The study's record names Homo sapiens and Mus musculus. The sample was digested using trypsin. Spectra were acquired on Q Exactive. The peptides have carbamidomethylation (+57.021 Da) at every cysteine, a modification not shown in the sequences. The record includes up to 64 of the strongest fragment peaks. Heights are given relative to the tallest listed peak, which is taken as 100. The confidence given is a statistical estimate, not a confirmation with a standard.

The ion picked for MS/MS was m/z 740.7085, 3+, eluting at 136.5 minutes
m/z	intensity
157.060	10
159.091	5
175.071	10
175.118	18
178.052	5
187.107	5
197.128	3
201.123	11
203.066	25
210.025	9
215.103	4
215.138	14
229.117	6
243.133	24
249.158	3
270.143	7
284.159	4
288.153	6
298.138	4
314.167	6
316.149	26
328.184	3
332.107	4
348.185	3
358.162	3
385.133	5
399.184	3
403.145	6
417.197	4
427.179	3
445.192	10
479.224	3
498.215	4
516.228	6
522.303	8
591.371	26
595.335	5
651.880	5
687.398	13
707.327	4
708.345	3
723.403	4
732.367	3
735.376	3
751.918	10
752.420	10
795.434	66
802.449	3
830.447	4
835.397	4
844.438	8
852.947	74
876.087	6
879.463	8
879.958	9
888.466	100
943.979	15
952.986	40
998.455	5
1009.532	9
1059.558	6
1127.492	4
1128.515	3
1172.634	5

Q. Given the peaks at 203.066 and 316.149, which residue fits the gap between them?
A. gap=113.083; residue=leucine or isoleucine (L/I); residue mass=113.084

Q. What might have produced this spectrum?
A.
- SDLEAN[Deamidated]SEALIQEIDFLRR (prob. 99%)

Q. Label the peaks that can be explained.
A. 175.07 -> a2 | 175.12 -> y1 | 201.12 -> int. DL-28 | 203.07 -> b2 | 215.14 -> int. LE-28 | 229.12 -> int. DL | 243.13 -> int. LE | 288.15 -> a3 | 298.14 -> b3-18 | 316.15 -> b3 | 332.11 -> int. N[Deamidated]SE | 358.16 -> int. DLE | 403.15 -> int. EAN[Deamidated]S | 417.20 -> a4 | 427.18 -> b4-18 | 445.19 -> b4 | 498.22 -> b5-18 | 516.23 -> b5 | 591.37 -> y4 | 595.34 -> y9^2 | 651.88 -> y10^2 | 687.40 -> y11^2 | 751.92 -> y12^2 | 752.42 -> y12^2+i | 795.43 -> y13^2 | 802.45 -> y6-17 | 844.44 -> y14-17^2 | 852.95 -> y14^2 | 879.46 -> y15-18^2 | 879.96 -> y15-17^2 | 888.47 -> y15^2 | 943.98 -> y16-18^2 | 952.99 -> y16^2 | 1009.53 -> y17^2 | 1059.56 -> y8-17 | 1172.63 -> y9-17

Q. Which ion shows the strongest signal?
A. Identity of m/z 888.466: y15^2 - the last 15 residues (ANSEALIQEIDFLRR), charge 2+.

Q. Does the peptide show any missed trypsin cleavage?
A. 1 in total, after R18.

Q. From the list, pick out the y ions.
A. y1, y4, y9, y10, y11, y12, y13, y14, y15, y16 and y17.